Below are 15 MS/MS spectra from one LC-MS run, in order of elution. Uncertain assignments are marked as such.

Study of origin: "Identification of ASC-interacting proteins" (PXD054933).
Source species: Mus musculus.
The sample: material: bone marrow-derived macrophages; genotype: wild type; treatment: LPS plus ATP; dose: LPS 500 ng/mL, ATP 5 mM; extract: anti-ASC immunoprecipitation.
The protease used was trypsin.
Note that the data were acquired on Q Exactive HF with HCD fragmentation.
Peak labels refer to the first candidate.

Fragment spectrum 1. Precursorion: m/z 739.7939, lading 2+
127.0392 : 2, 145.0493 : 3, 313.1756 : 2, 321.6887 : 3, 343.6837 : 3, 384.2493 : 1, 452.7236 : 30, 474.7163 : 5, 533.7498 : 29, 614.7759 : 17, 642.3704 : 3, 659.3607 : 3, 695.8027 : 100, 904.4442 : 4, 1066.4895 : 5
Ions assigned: no ion series assigned
Leading candidate: unidentified
Measured neutral mass: 1477.573 Da

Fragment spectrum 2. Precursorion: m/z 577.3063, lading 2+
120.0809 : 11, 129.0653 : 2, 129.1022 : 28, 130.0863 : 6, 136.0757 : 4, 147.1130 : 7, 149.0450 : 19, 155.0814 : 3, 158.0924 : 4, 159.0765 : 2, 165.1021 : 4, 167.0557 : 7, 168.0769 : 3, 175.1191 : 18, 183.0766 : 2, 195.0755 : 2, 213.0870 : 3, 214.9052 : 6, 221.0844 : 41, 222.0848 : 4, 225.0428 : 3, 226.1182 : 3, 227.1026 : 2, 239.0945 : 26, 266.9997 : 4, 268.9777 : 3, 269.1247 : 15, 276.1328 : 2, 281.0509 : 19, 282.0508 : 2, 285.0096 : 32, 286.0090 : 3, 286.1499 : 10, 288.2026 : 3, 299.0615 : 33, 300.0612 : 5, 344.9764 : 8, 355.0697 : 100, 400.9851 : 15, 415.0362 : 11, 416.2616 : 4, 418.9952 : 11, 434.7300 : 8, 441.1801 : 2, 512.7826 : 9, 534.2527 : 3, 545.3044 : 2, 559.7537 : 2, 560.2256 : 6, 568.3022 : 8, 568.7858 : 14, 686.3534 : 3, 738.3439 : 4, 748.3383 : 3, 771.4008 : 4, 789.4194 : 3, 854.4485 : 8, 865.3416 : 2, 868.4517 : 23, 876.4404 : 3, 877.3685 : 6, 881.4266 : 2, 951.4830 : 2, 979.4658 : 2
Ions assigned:
y(1): 175.1191
y(4): 416.2616
y(5): 545.3044
y(7): 771.4008
y(8): 868.4517
y(8)++: 434.7300
y(9)++: 512.7826
b(2): 286.1499
b(6): 738.3439
y(1)-NH3: 158.0924
b(2)-NH3: 269.1247
prec-H2O++: 568.3022
prec-NH3++: 568.7858
Leading candidate: ERPPEEVAAR (75%)
Measured neutral mass: 1152.598 Da

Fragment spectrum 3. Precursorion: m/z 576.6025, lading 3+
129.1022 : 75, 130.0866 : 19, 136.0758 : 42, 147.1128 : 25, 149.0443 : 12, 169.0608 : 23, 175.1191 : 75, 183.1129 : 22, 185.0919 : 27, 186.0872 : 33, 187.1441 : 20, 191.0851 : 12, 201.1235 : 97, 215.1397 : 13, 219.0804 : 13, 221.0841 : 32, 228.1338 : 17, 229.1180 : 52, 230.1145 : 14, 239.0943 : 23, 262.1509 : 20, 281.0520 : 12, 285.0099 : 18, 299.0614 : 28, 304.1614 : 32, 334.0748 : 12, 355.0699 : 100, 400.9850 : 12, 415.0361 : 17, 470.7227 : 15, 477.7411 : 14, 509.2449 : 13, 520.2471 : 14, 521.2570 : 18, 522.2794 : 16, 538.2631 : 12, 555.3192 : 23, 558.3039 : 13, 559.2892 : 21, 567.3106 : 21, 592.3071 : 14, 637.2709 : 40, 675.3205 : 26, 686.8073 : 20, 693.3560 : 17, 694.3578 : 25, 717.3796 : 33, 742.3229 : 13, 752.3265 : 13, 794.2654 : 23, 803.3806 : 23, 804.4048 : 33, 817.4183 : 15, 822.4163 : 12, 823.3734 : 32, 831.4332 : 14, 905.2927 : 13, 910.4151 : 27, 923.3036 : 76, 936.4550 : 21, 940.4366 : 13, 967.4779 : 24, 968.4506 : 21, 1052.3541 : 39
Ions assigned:
y(1): 175.1191
y(2): 262.1509
y(4): 538.2631
y(5): 675.3205
y(6): 803.3806
y(7): 940.4366
y(7)++: 470.7227
y(10)++: 637.2709
y(11)++: 686.8073
b(2): 228.1338
y(4)-H2O: 520.2471
y(12)-NH3++: 742.3229
Leading candidate: LNQVC[+58.0055]ATHQHFESR (90%)
Measured neutral mass: 1726.786 Da

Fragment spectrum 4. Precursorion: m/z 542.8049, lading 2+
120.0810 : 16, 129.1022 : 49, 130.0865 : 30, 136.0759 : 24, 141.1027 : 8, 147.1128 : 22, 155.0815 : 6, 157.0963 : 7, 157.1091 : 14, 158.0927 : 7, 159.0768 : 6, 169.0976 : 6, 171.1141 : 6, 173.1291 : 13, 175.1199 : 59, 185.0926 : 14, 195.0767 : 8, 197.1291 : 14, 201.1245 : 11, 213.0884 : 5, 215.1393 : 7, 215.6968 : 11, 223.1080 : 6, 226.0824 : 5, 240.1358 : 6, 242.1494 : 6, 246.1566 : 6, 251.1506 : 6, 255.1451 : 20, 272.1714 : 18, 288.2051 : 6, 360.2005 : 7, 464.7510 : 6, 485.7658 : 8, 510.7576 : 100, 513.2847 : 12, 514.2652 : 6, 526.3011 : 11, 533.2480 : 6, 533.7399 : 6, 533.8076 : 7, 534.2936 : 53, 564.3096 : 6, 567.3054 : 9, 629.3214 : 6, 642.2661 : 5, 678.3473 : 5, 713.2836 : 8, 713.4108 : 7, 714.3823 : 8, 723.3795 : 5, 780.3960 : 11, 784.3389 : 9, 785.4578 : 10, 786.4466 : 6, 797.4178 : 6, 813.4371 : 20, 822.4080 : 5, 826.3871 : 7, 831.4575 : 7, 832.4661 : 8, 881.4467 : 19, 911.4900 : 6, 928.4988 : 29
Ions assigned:
y(1): 175.1199
y(2): 272.1714
y(7): 831.4575
y(8): 928.4988
y(8)++: 464.7510
b(5): 567.3054
b(6): 714.3823
b(7): 813.4371
y(1)-H2O: 157.1091
y(1)-NH3: 158.0927
y(2)-NH3: 255.1451
y(8)-NH3: 911.4900
prec-H2O++: 533.8076
prec-NH3++: 534.2936
imm. F: 120.0810
y(7) 13C: 832.4661
Leading candidate: RPANQFVPR (85%)
Modifications: none
Share of listed intensity explained: 34%
Cleavages seen: 6 of 8
Measured neutral mass: 1083.595 Da

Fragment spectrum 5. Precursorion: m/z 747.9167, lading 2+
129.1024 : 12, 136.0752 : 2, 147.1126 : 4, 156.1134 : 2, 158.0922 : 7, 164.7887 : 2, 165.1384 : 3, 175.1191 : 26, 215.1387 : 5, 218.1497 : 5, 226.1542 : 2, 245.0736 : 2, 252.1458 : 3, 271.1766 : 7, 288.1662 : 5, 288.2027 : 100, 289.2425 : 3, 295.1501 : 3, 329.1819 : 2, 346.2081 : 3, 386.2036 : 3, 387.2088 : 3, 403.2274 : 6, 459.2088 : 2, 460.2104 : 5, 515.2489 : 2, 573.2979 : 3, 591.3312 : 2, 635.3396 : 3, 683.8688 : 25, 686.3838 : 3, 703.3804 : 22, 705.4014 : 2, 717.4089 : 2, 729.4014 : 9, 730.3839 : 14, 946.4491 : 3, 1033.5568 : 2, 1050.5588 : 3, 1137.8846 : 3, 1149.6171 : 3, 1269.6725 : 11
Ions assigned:
y(1): 147.1126
y(2): 218.1497
y(3): 346.2081
y(9): 946.4491
y(12): 1269.6725
y(12)++: 635.3396
y(13)++: 683.8688
b(2): 226.1542
b(10): 1050.5588
b(11): 1149.6171
y(1)-H2O: 129.1024
y(3)-NH3: 329.1819
Leading candidate: KPPLLNNADSVQAK (95%)
Modifications: none
Share of listed intensity explained: 23%
Cleavages seen: 7 of 13
Measured neutral mass: 1493.819 Da

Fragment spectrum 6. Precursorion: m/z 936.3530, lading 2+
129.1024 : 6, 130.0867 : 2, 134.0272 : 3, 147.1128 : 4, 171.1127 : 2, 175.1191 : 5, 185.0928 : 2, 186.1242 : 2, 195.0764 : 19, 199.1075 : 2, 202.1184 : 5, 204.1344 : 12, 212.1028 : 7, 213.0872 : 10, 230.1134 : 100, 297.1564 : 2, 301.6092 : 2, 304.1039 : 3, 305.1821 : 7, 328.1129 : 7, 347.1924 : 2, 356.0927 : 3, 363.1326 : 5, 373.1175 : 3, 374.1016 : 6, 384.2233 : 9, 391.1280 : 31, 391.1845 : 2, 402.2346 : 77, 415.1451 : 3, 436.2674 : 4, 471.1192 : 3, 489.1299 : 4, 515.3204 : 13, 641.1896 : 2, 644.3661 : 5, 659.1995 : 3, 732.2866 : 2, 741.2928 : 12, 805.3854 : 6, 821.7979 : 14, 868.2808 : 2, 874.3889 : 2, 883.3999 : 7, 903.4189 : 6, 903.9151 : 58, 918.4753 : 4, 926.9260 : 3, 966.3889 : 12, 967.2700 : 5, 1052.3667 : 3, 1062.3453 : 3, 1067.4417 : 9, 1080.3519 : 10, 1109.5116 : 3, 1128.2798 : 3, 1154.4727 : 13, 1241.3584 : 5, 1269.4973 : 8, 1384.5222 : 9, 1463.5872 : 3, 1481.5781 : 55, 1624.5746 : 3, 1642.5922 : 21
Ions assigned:
y(1): 147.1128
y(2): 204.1344
y(3): 305.1821
y(4): 402.2346
y(5): 515.3204
y(6): 644.3661
y(8): 966.3889
y(9): 1067.4417
y(10): 1154.4727
y(11): 1269.4973
y(12): 1384.5222
y(13): 1481.5781
y(13)++: 741.2928
y(14): 1642.5922
y(14)++: 821.7979
b(2): 230.1134
b(3): 391.1280
y(1)-H2O: 129.1024
y(1)-NH3: 130.0867
y(2)-H2O: 186.1242
y(4)-H2O: 384.2233
y(13)-H2O++: 732.2866
y(14)-H2O: 1624.5746
b(2)-H2O: 212.1028
b(2)-NH3: 213.0872
b(3)-H2O: 373.1175
b(3)-NH3: 374.1016
a(2): 202.1184
a(3): 363.1326
int(PT-CO): 171.1127
int(PT): 199.1075
int(PDD): 328.1129
int(PDDS): 415.1451
int(C[+58.0055]PDD): 489.1299
Leading candidate: TQC[+58.0055]PDDSTC[+58.0055]C[+58.0055]ELPTGK (90%)
Measured neutral mass: 1870.691 Da

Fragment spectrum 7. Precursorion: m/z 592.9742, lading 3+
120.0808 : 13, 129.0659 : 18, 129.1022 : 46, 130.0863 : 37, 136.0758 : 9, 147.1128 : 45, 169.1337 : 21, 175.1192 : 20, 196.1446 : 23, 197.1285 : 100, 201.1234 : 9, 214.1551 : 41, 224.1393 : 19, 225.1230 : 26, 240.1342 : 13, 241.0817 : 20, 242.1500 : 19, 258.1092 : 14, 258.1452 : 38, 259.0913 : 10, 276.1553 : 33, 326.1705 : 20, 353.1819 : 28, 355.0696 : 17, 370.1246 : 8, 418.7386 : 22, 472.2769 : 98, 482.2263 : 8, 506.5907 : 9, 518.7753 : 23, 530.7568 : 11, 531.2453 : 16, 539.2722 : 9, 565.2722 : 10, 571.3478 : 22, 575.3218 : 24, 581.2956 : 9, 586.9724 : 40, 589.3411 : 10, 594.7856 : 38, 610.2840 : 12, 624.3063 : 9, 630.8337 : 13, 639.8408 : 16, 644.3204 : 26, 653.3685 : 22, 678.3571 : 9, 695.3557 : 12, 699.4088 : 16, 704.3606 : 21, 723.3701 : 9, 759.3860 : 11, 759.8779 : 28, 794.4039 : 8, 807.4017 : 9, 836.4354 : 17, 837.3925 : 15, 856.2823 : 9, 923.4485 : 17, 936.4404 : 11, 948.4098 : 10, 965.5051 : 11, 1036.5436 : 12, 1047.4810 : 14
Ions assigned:
y(1): 147.1128
y(2): 276.1553
y(4): 472.2769
y(5): 571.3478
y(6): 699.4088
y(7)++: 418.7386
y(8): 965.5051
y(9): 1036.5436
y(9)++: 518.7753
y(10)++: 575.3218
y(11)++: 639.8408
y(12)++: 704.3606
b(2): 242.1500
y(1)-H2O: 129.1022
y(1)-NH3: 130.0863
y(2)-H2O: 258.1452
y(11)-H2O++: 630.8337
y(12)-H2O++: 695.3557
y(13)-H2O++: 759.3860
y(13)-NH3++: 759.8779
b(2)-H2O: 224.1393
b(2)-NH3: 225.1230
b(3)-NH3: 353.1819
b(4)-NH3: 482.2263
b(5)-H2O: 610.2840
b(6)-H2O: 723.3701
b(7)-H2O: 794.4039
b(8)-H2O: 923.4485
b(9)-H2O++: 530.7568
b(9)-NH3++: 531.2453
b(10)-H2O++: 594.7856
b(11)-H2O++: 644.3204
b(14)-NH3++: 807.4017
a(2): 214.1551
prec-H2O+++: 586.9724
int(VP-CO): 169.1337
int(VP): 197.1285
int(EE-H2O): 241.0817
int(QE): 258.1092
int(EE): 259.0913
int(PVE): 326.1705
Leading candidate: QLQEELAEHQVPVEK (99%)
Modifications: none
Share of listed intensity explained: 78%
Cleavages seen: 12 of 14
Measured neutral mass: 1775.901 Da

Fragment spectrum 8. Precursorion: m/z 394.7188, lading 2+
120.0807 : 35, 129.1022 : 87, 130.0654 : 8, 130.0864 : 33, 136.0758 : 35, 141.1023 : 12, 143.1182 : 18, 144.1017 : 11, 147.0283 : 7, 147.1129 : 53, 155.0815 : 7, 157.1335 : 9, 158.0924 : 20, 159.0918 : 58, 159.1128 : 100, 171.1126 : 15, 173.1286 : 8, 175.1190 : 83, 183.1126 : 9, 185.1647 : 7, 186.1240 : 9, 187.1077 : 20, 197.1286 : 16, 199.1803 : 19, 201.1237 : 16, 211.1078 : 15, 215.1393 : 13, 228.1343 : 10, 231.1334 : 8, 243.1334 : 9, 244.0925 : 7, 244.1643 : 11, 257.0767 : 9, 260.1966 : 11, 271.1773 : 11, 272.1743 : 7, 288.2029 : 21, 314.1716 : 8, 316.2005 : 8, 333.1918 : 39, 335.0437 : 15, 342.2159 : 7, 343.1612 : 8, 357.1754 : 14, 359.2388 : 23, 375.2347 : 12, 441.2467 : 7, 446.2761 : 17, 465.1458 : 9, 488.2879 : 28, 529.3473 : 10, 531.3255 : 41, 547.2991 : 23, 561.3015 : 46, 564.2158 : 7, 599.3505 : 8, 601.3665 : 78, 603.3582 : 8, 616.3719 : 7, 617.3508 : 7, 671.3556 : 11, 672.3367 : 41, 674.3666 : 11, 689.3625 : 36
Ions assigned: no ion series assigned
Leading candidate: none found
Measured neutral mass: 787.423 Da

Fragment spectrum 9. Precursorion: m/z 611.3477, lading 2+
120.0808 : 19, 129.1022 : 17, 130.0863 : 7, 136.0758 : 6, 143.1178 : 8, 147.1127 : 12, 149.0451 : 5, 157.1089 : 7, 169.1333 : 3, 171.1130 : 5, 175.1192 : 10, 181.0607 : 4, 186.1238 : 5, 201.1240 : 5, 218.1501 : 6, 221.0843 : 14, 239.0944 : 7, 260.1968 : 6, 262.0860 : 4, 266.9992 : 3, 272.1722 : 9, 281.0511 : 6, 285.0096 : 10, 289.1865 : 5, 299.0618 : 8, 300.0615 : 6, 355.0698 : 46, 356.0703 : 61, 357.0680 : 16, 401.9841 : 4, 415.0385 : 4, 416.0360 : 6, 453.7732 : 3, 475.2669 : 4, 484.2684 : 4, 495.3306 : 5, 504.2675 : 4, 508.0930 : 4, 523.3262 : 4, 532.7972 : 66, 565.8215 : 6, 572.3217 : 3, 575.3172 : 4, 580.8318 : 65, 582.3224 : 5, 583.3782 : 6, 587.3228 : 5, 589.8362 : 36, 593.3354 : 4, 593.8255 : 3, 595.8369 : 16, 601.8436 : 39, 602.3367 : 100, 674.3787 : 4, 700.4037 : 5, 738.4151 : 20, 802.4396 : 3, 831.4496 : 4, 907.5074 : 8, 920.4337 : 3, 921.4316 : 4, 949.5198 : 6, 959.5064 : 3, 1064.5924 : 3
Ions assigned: no ion series assigned
Leading candidate: no peptide assigned
Measured neutral mass: 1220.681 Da

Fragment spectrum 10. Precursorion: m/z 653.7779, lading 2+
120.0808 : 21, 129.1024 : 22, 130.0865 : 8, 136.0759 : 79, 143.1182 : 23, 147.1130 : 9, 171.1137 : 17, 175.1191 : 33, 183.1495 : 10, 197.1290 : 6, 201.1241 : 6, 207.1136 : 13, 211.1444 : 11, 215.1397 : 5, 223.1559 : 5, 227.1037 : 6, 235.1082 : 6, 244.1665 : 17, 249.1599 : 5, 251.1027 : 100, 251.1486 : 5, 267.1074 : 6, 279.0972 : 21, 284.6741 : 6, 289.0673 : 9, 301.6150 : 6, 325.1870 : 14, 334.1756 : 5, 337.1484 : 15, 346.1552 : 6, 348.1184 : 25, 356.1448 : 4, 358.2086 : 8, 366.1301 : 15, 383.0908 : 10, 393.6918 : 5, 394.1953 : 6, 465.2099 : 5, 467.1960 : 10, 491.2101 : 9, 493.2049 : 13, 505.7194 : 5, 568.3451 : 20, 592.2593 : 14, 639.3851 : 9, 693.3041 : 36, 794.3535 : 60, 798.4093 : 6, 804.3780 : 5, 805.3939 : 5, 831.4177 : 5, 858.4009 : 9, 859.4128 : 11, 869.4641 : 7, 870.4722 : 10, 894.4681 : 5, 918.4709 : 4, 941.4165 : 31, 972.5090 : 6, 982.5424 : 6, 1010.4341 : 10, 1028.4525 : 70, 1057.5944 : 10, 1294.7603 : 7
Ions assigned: no ion series assigned
Leading candidate: no peptide assigned
Measured neutral mass: 1305.541 Da

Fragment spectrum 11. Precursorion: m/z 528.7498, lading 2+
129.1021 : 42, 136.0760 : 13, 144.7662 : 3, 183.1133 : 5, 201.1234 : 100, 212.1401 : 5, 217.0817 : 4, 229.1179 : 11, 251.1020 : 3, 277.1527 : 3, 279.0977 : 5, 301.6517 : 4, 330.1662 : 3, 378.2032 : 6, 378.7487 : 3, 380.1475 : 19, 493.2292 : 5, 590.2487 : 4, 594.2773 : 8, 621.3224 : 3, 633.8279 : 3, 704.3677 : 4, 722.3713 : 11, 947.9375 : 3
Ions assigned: no ion series assigned
Leading candidate: unknown
Measured neutral mass: 1055.485 Da

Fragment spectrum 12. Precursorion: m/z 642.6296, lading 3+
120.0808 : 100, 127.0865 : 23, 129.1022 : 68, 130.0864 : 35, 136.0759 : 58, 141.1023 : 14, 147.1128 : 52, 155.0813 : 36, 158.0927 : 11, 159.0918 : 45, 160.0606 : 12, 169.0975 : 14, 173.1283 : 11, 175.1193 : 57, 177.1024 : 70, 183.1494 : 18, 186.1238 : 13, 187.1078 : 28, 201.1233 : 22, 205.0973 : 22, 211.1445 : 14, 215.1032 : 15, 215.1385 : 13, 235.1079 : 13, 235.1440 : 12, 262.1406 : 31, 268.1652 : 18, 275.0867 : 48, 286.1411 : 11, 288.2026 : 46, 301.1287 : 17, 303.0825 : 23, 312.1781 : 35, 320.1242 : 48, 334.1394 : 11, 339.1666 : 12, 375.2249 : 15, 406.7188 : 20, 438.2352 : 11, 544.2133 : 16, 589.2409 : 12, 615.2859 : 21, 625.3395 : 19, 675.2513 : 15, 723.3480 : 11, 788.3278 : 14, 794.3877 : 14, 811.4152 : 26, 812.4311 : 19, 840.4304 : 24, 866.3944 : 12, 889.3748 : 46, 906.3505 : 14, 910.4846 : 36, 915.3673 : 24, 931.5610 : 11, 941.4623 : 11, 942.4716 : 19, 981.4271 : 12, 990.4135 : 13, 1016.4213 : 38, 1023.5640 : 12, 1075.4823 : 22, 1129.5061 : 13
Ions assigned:
y(1): 175.1193
y(2): 312.1781
y(5): 675.2513
y(6): 788.3278
y(7): 889.3748
y(9): 1075.4823
b(2): 205.0973
b(3): 320.1242
y(1)-NH3: 158.0927
a(2): 177.1024
imm. F: 120.0808
Leading candidate: GFDVVSVM[+15.9949]SVTLSC[+58.0055]DHR (90%)
Measured neutral mass: 1924.867 Da

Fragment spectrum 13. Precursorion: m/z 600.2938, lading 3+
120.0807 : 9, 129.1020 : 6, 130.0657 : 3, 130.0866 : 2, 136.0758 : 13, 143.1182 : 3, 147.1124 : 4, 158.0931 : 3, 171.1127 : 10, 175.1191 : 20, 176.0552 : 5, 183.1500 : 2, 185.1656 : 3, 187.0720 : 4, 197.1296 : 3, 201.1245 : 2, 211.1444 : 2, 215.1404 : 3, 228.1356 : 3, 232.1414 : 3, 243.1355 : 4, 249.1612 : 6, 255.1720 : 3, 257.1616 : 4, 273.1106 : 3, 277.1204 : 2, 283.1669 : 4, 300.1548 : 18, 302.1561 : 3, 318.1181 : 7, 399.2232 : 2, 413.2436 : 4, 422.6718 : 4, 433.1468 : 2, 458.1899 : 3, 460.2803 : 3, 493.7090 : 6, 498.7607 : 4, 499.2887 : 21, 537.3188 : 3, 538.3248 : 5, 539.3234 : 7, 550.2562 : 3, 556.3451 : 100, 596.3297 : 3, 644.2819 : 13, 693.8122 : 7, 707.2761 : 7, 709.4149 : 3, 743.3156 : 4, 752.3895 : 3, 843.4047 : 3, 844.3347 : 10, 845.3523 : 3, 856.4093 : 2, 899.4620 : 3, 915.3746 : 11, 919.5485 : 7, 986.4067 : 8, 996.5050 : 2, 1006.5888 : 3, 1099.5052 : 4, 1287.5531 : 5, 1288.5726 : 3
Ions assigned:
y(1): 175.1191
y(2): 232.1414
y(6): 707.2761
y(7): 844.3347
y(7)++: 422.6718
y(8): 915.3746
y(8)++: 458.1899
y(9): 986.4067
y(9)++: 493.7090
y(10): 1099.5052
y(10)++: 550.2562
y(12): 1287.5531
y(12)++: 644.2819
y(13)++: 693.8122
b(2): 171.1127
b(3): 300.1548
b(4): 413.2436
y(1)-NH3: 158.0931
a(2): 143.1182
int(GELV): 399.2232
Leading candidate: IGELVGMLAAHC[+58.0055]QGEGR (90%)
Measured neutral mass: 1797.860 Da

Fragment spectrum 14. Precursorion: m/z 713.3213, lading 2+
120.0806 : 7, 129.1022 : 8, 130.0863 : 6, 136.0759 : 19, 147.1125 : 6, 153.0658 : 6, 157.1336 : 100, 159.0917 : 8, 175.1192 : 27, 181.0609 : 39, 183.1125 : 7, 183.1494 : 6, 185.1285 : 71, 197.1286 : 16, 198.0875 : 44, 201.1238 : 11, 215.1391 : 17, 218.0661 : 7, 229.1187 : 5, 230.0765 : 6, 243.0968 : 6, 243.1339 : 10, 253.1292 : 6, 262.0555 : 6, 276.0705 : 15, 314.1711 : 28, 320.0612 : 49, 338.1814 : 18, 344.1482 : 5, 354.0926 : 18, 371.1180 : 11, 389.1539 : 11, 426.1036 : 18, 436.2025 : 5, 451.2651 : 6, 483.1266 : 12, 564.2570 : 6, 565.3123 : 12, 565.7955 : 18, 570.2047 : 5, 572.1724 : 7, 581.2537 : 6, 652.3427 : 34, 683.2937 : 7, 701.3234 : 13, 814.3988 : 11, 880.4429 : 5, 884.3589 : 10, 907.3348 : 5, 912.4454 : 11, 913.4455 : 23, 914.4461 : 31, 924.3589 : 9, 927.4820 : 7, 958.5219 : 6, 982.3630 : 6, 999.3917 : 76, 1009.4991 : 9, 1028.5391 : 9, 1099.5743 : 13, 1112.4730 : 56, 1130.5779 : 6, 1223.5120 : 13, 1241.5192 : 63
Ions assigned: no ion series assigned
Leading candidate: not identified
Measured neutral mass: 1424.628 Da

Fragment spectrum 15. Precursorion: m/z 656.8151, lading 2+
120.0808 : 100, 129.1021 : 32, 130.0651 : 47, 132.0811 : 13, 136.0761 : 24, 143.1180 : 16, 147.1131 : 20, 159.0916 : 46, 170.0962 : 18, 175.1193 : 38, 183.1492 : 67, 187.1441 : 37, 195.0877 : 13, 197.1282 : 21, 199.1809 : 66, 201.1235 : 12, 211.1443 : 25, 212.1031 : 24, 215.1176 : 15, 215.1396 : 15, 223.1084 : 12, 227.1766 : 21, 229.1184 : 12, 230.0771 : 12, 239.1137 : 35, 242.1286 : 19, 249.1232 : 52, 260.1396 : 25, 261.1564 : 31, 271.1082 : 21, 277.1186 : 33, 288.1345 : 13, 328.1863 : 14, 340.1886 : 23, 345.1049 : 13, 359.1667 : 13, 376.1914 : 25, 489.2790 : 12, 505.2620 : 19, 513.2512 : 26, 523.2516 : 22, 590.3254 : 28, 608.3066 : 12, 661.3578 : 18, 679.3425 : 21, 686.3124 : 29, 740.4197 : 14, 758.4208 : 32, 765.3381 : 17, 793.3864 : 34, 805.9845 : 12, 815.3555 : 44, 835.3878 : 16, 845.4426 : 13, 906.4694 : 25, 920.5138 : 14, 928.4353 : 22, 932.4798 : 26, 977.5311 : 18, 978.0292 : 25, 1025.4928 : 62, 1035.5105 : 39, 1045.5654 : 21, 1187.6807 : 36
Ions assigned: no ion series assigned
Leading candidate: unidentified
Measured neutral mass: 1311.616 Da